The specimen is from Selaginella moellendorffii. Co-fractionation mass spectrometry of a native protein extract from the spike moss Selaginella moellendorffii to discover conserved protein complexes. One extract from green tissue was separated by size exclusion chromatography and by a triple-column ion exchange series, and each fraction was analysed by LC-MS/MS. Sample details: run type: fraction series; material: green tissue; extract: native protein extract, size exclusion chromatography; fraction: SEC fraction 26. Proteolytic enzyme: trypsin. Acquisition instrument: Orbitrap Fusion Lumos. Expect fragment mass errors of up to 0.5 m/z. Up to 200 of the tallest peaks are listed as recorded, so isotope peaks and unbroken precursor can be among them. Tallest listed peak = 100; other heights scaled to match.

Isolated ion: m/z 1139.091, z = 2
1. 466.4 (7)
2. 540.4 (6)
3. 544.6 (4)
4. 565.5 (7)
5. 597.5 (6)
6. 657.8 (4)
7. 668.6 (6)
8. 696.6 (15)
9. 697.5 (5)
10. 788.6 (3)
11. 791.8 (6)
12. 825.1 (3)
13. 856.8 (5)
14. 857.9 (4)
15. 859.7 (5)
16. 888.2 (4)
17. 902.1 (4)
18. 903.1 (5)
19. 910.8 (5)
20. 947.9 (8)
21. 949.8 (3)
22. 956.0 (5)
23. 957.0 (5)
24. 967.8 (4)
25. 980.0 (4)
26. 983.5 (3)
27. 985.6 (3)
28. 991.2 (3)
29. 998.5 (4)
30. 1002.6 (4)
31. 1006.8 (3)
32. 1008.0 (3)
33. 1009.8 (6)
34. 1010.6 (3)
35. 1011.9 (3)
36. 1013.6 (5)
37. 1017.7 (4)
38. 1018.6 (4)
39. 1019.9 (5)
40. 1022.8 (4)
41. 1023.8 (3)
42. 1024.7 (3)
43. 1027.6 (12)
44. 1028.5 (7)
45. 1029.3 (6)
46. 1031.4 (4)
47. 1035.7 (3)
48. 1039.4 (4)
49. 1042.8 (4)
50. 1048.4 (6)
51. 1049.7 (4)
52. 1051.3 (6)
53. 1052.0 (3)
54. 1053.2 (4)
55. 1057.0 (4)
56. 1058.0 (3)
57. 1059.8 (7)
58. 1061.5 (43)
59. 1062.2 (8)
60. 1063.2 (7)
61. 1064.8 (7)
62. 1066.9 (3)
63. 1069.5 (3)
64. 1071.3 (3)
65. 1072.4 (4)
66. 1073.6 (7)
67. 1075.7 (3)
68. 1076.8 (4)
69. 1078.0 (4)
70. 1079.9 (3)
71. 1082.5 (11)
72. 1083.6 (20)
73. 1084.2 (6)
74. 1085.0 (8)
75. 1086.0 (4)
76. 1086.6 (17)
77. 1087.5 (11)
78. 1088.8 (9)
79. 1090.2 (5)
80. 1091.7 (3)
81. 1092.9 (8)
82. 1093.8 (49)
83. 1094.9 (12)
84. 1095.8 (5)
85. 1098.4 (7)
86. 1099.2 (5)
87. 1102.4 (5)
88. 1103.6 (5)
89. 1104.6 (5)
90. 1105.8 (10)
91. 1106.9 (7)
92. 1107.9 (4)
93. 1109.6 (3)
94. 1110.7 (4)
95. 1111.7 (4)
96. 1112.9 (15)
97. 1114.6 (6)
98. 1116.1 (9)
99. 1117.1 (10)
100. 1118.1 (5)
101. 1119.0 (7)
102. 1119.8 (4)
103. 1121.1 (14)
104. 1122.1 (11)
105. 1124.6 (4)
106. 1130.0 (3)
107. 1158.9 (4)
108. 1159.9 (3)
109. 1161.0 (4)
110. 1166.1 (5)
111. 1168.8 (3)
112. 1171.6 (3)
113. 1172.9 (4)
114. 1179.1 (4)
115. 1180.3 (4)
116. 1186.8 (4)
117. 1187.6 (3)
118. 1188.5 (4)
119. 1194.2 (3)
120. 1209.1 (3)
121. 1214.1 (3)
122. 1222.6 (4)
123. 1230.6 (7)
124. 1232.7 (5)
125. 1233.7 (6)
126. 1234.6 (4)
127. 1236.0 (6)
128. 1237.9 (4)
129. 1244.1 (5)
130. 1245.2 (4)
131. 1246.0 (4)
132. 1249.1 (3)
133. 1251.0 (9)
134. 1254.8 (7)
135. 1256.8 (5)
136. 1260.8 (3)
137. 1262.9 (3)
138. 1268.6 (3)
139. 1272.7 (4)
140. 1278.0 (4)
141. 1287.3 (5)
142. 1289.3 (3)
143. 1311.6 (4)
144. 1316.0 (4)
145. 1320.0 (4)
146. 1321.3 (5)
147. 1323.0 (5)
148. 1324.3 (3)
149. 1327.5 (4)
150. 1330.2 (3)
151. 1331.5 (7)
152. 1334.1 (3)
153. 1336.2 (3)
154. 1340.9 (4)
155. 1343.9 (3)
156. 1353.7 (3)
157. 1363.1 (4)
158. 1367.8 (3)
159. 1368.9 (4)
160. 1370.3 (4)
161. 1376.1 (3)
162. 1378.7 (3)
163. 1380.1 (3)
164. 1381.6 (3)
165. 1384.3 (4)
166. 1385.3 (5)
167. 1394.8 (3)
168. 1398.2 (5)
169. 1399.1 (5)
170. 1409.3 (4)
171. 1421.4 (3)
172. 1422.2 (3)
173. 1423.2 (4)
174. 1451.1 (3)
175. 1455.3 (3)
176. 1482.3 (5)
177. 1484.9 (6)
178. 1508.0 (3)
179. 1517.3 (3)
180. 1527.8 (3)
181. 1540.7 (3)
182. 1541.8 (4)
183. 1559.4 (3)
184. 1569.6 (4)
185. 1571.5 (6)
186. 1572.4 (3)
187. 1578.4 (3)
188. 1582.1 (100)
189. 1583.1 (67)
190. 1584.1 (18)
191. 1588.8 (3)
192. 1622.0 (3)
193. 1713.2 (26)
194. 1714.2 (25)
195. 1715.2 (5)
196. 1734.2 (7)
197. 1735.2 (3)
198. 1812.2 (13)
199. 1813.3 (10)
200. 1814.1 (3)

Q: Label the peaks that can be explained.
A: 544.6 is y5 | 657.8 is y6 +L | 1251.0 is y11 | 1582.1 is y14 +PSF | 1713.2 is y15 +M | 1812.2 is y16 +V | 1061.5 is y19++ +PIV | 696.6 is b7 | 1734.2 is b16 | 1009.8 is b10-H2O | 697.5 is b7 isotope | 1583.1 is y14 isotope | 1714.2 is y15 isotope | 1735.2 is b16 isotope | 1813.3 is y16 isotope

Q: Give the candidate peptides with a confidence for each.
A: GVPIVVMPSFDFEAMLGAIQR (prob. 0.98)

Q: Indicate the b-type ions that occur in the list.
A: b7 and b16.

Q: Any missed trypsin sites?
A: No missed sites.

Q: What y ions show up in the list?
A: y5, y6, y11, y14, y15, y16 and y19.